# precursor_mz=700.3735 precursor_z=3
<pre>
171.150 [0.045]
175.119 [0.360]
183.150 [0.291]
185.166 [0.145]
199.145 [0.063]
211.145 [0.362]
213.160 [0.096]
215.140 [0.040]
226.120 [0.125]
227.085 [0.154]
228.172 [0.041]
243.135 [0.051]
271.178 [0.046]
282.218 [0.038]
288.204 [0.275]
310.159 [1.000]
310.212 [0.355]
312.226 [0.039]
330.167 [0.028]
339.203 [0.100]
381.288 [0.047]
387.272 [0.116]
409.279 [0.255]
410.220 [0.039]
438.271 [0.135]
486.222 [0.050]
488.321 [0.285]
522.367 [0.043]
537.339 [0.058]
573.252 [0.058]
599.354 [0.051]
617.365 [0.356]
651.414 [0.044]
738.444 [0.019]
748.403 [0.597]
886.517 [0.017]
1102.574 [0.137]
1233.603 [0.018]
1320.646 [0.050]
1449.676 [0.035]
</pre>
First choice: GAPLVVIESMK(bio)METVIR (confidence 90%)
Theoretical neutral mass: 2098.0989 Da; Mass error: -0.1 ppm; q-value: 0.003; Neutral mass: 2098.099 Da; Order not shown by the fragments: G1-P3, I7-E8, S9-M10
Peak identities: 748.40 [y6]; 211.15 [internal-PL]; 175.12 [y1]; 617.37 [y5]; 310.21 [internal-PLV]; 183.15 [internal-PL-CO]; 488.32 [y4]; 288.20 [y2]; 409.28 [internal-PLVV]; 185.17 [internal-LV-CO]; 1102.57 [y7]; 438.27 [b5]; 226.12 [b3]; 387.27 [y3]; 339.20 [b4]; 213.16 [internal-LV]; 199.15 [internal-VV]; 573.25 [internal-SMK(bio)]; 537.34 [b6]; 243.14 [internal-IE]; 599.35 [y5-H2O]; 1320.65 [y9]; 486.22 [internal-MK(bio)]; 271.18 [y2-NH3]; 171.15 [internal-VV-CO]; 522.37 [internal-PLVVI]; 215.14 [internal-IE-CO]; 312.23 [internal-LVV]; 330.17 [internal-IES]

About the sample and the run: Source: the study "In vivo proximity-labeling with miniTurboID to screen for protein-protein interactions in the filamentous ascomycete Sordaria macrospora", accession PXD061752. Source species: Sordaria macrospora. Proximity labeling (BioID) with a smaller miniTurboID biotin ligase was tested in the filamentous fungus Sordaria macrospora, using the STRIPAK interactor SCI1 as bait. Strains expressing SCI1-TurboID, SCI1-miniTurboID (complementing a sci1 deletion) or free TurboID (control) were grown in three biological replicates, and biotinylated proteins were enriched and identified by label-free LC-MS. Conditions of this sample: material: mycelium, biotin affinity-enriched proteins; medium: Biomalt maize medium. The peptides result from digestion with trypsin. Measured on Q Exactive HF. Processing: isotope clusters collapsed and converted to charge 1; other peaks left as measured.